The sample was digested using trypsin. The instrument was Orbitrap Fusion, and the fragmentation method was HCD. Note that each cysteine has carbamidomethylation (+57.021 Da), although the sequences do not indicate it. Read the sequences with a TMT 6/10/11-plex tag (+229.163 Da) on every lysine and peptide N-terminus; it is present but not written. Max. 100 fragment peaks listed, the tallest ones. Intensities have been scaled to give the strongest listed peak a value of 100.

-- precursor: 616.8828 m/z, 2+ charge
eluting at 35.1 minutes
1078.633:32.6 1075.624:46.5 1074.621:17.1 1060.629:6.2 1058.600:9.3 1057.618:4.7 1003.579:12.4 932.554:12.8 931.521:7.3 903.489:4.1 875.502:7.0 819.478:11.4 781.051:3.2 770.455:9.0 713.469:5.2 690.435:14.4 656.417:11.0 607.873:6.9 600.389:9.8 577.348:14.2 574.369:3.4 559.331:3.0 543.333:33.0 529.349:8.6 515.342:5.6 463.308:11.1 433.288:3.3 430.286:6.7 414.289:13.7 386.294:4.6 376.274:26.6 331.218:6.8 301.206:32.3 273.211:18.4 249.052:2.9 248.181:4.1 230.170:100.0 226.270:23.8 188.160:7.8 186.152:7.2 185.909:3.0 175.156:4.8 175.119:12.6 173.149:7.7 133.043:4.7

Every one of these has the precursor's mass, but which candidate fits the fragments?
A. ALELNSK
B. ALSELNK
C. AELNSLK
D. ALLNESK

A: ALELNSK.

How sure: 0.99
Fragment ions: 230.170 is intact tag | 273.211 is a1 | 301.206 is b1 | 376.274 is y1 | 386.294 is a2 | 414.289 is b2 | 463.308 is y2 | 515.342 is a3 | 543.333 is b3 | 559.331 is y3-H2O | 577.348 is y3 | 607.873 is precursor-H2O++ | 656.417 is b4 | 690.435 is y4 | 770.455 is b5 | 819.478 is y5 | 932.554 is y6